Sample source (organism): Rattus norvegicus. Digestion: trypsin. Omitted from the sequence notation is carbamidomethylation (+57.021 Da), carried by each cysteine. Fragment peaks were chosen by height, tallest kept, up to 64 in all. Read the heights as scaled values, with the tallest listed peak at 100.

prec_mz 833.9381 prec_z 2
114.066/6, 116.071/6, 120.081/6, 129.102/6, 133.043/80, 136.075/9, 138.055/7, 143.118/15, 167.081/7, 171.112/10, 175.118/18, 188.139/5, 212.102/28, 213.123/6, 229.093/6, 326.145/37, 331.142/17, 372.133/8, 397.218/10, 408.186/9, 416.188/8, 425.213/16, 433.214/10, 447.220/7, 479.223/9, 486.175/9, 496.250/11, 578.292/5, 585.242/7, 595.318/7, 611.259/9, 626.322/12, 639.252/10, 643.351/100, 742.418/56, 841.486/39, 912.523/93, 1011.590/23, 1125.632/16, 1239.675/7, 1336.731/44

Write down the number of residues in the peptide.
Number of residues: 16.

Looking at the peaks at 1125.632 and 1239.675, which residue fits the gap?
Here the gap is 114.043, a match for asparagine (N) with its residue mass of 114.043.

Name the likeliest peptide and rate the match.
* GICPNNVAVVPISGNR	99%

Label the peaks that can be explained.
m/z 133.04: imm. C(cam)
m/z 143.12: a2
m/z 171.11: b2
m/z 175.12: y1
m/z 212.10: int PN
m/z 229.09: int NN
m/z 326.15: int PNN
m/z 331.14: b3
m/z 372.13: int CPN
m/z 416.19: y4-17
m/z 425.21: int PNNV
m/z 433.21: y4
m/z 486.18: int CPNN
m/z 496.25: int PNNVA
m/z 595.32: int PNNVAV
m/z 626.32: y6-17
m/z 639.25: b6-17
m/z 643.35: y6
m/z 742.42: y7
m/z 841.49: y8
m/z 912.52: y9
m/z 1011.59: y10
m/z 1125.63: y11
m/z 1239.68: y12
m/z 1336.73: y13

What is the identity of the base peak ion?
Assignment for m/z 643.351: y6, i.e. the last 6 residues (PISGNR), charge 1+.

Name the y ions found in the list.
y1, y4, y6, y7, y8, y9, y10, y11, y12 and y13.